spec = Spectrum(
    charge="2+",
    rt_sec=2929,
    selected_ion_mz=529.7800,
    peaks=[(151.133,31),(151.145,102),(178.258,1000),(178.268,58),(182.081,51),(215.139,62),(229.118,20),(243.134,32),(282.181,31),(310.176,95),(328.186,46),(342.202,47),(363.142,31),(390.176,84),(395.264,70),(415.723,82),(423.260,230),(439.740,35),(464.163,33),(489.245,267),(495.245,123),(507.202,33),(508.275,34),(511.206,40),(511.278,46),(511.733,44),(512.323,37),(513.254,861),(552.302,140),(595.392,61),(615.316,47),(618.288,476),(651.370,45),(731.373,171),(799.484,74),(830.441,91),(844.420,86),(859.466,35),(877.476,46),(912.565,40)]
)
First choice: EVVLEVHAY (0.99)
Formula: C49H75N11O15; Precursor error: +1.0 ppm; Bond coverage: 6 of 8; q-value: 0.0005; Source protein: Ferric-chelate reductase 1 (FRRS1, Q6ZNA5); Residues: 528-536; Observed mass: 1057.545 Da
Assigned peaks:
- y1, 182.081
- y3, 390.176
- y4, 489.245
- y5, 618.288
- y6, 731.373
- y7, 830.441
- y7(2+), 415.723
- b2, 229.118
- b3, 328.186
- b8, 877.476
- b3-H2O, 310.176
- b4-H2O, 423.260
- b5-H2O, 552.302
- b6-H2O, 651.370
- b8-H2O, 859.466
- internal VLE, 342.202

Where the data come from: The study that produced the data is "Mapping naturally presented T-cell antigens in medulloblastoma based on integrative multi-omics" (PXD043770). The sample comes from Homo sapiens. Sample details: material: brain tumor tissue; clinical group: medulloblastoma; extract: HLA class I immunoprecipitation (W6/32). Take into account that no protease digestion was applied to these peptides. Recorded with CID fragmentation (instrument: Orbitrap Fusion Lumos).